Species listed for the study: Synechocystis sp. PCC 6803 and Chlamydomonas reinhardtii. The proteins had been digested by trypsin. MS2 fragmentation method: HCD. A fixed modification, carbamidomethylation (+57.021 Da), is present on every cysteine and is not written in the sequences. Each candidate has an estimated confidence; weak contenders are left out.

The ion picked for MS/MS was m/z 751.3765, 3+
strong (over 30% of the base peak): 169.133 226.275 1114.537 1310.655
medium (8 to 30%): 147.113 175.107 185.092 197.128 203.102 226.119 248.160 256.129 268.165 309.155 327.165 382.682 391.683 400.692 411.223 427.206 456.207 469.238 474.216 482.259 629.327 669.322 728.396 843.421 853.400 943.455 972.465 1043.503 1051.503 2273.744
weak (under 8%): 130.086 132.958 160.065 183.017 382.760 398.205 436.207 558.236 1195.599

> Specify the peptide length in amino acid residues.
The peptide has 22 residues.

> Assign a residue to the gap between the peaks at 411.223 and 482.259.
The residue mass of alanine (A) is 71.037, which matches the gap of 71.036.

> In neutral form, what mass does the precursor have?
2251.108 Da = 3 × (m/z − 1.00728).

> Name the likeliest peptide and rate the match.
TTAAEPQTAAPVAAEDVFAYTK (99%)

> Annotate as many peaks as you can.
- y(1)+, 147.113
- y(2)+, 248.160
- y(3)+, 411.223
- y(4)+, 482.259
- y(5)+, 629.327
- y(6)+, 728.396
- y(7)+, 843.421
- y(8)+, 972.465
- y(9)+, 1043.503
- y(10)+, 1114.537
- y(12)+, 1310.655
- b(2)+, 203.102
- b(5)+, 474.216
- y(1)-NH3+, 130.086
- y(11)-H2O+, 1195.599
- b(2)-H2O+, 185.092
- b(3)-H2O+, 256.129
- b(4)-H2O+, 327.165
- b(5)-H2O+, 456.207
- b(9)-H2O+, 853.400
- a(2)+, 175.107
- int. PV-CO, 169.133
- int. PV, 197.128
- int. PQ, 226.119
- int. APV, 268.165
- int. PQTA, 398.205
- int. PQTAA, 469.238

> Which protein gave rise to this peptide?
Light-harvesting complex stress-related protein 3.1, chloroplastic (LHCSR3.1, P0DO19, Chlamydomonas reinhardtii), residues 32 to 53.

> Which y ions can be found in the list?
y1, y2, y3, y4, y5, y6, y7, y8, y9, y10 and y12.

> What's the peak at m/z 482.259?
The peak at m/z 482.259 comes from y(4)+, that is, the last 4 residues (AYTK), charge 1+.

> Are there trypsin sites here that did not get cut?
Zero.